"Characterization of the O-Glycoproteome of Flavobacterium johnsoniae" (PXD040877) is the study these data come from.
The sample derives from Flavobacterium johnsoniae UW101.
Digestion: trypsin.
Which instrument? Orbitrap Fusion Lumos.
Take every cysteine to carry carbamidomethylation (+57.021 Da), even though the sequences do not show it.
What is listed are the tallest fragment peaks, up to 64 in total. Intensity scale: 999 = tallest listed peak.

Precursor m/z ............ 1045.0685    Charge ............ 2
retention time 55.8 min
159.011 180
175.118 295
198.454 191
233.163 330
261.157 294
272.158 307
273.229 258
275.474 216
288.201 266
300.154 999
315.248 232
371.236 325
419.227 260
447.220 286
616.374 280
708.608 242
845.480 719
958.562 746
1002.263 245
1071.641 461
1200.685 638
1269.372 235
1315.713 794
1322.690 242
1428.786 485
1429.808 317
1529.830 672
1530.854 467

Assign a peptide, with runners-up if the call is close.
1. GEIFITLDELLTQLNTIR | 90%

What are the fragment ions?
* 175.12 = y1
* 233.16 = int. IF-CO
* 261.16 = int. IF
* 272.16 = a3
* 288.20 = y2
* 300.15 = b3
* 371.24 = y3-H2O
* 419.23 = a4
* 447.22 = b4
* 616.37 = y5
* 845.48 = y7
* 958.56 = y8
* 1071.64 = y9
* 1200.69 = y10
* 1315.71 = y11
* 1428.79 = y12
* 1529.83 = y13

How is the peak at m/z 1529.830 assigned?
The identity of the m/z 1529.830 peak is y13: the last 13 residues (TLDELLTQLNTIR), charge 1+.